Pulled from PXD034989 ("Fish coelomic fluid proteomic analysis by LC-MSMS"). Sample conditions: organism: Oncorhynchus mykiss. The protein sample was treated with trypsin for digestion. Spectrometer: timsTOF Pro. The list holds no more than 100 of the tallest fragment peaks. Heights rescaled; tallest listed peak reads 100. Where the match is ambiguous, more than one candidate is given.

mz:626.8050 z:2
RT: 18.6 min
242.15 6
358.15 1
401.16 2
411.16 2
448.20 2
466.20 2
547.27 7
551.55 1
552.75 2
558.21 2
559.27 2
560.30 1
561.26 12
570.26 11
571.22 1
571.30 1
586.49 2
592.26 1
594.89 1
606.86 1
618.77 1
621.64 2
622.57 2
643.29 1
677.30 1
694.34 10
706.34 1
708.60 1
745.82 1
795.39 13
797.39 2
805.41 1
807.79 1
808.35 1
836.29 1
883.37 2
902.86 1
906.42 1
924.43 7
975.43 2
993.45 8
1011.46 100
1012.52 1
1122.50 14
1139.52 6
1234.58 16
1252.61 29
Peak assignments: y(4) at 448.20, y(5) +V at 547.27, y(6) +F at 694.34, y(7) +T at 795.39, y(8) +E at 924.43, y(9) +S at 1011.46, y(10) +Q at 1139.52, y(10)^2+ at 570.26, b(2) +IQ at 242.15, b(5) +SET at 559.27, b(6) +F at 706.34, b(7) +V at 805.41, y(8)-18 at 906.42, y(9)-18 at 993.45, y(10)-17 at 1122.50, y(10)-18^2+ at 561.26, precursor at 1252.61
Interpretation: IQSETFVEDGK
Conf.: 0.99
Mods: none; Share of listed intensity explained: 80%; Measured neutral mass: 1251.595 Da; Residues whose order the peaks leave open: E8-K11